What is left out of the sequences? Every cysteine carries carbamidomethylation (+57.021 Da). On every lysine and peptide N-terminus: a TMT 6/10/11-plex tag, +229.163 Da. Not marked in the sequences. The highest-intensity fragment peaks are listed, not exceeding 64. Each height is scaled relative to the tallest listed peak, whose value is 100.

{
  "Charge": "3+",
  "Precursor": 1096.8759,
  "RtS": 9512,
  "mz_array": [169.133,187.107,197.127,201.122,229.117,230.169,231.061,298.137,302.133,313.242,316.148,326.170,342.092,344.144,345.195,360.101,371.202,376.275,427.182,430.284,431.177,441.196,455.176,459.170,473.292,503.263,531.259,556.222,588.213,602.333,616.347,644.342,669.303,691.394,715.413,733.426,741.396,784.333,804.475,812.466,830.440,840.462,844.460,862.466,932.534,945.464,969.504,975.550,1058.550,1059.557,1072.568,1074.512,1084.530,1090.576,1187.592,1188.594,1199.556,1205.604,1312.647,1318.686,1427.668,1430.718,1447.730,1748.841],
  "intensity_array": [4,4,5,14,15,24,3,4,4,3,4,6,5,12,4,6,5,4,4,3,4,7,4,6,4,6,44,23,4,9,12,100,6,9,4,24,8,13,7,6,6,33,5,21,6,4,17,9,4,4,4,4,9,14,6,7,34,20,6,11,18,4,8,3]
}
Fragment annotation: y(4) (733.43), y(5) (862.47), y(6) (975.55), y(7) (1090.58), y(8) (1205.60), y(9) (1318.69), y(10) (1447.73), y(13) (1748.84), b(1) (345.20), b(3) (531.26), b(4) (644.34), b(5) (741.40), b(6) (840.46), b(7) (969.50), b(8) (1084.53), b(9) (1199.56), b(10) (1312.65), b(11) (1427.67), y(4)-H2O (715.41), y(5)-H2O (844.46), y(7)-H2O (1072.57), y(8)-H2O (1187.59), a(3) (503.26), a(4) (616.35), a(6) (812.47), internal PV-CO (169.13), internal PV (197.13), internal LS (201.12), internal VE (229.12), internal DD (231.06), internal DLS-H2O (298.14), internal SDV (302.13), internal DLS (316.15), internal PVE (326.17), internal EDD-H2O (342.09), internal VED (344.14), internal EDD (360.10), internal DLSD (431.18), internal PVED (441.20), internal VEDD (459.17), internal KD (473.29), internal PVEDD (556.22), internal EKD (602.33), internal PVEDDI (669.30), whole tag (230.17), y(8)-H2O isotope (1188.59)
Possible identities:
  DGELPVEDDIDLSDVELDDLEKDEL, 0.99
Modifications: only the fixed ones
Calculated monoisotopic mass: 3287.6074 Da
Error: -0.5 ppm
Explained intensity: 87%
Bond coverage: 18 of 24
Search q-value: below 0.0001
Protein's organism: Felis catus
Precursor neutral mass: 3287.606 Da
Order taken from the database: G2-E3, S13-V15, K22-L25

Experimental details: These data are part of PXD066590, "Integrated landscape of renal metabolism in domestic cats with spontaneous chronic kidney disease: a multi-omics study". Sample origin: Felis catus. Recorded for this sample: material: kidney cortex. The protease used was trypsin. What were the spectra measured on? Orbitrap Fusion Lumos.